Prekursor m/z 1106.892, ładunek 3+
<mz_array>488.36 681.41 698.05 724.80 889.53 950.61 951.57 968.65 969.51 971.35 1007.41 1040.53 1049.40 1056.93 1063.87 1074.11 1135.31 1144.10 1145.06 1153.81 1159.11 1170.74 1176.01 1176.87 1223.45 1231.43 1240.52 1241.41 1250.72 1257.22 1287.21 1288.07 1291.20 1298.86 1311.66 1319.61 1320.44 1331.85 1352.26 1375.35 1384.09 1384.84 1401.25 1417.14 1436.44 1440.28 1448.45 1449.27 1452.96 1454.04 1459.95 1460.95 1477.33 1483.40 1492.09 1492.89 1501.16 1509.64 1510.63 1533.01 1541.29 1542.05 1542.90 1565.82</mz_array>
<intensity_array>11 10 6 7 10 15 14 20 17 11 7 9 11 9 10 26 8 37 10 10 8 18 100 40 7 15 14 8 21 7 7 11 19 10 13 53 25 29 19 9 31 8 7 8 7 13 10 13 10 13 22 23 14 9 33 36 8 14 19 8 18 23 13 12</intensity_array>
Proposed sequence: VHVSEEGTEPEAM(ox)LQVLGPKPALPAGTEDTAK isolated at M+1
Confidence: weak
Competing matches: VHVSEEGTEPEAM(ox)LQ(deam)VLGPKPALPAGTEDTAK [very weak]
Protein match: Gelsolin (GSN, P06396) | Residues: 258-289 | Organism: Homo sapiens | Neutral mass: 3317.654 Da (M+1 peak)
Explained peaks (first sequence):
  1176.01 y23 2+
  1319.61 y26 2+
  1492.09 y29 2+
  1384.09 y27 2+
  1541.29 y30 2+
  1170.74 y12
  1240.52 y24 2+
  1565.82 y16
  1448.45 y28 2+
  1452.96 y15
  889.53 y9
  681.41 b6
  1298.86 y13

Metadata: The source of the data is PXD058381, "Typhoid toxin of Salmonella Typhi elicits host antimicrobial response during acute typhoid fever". Sampled organism(s): Homo sapiens. Plasma proteomics of human participants challenged with wild-type toxigenic or toxin-negative Salmonella Typhi, compared with uninfected baseline samples. The study asks which host proteins are released in response to typhoid toxin during bacteraemia. Proteins were proteolysed with trypsin. Instrument: LTQ Orbitrap Elite; fragmentation: CID. MS2 resolution: low (0.5 m/z tolerance).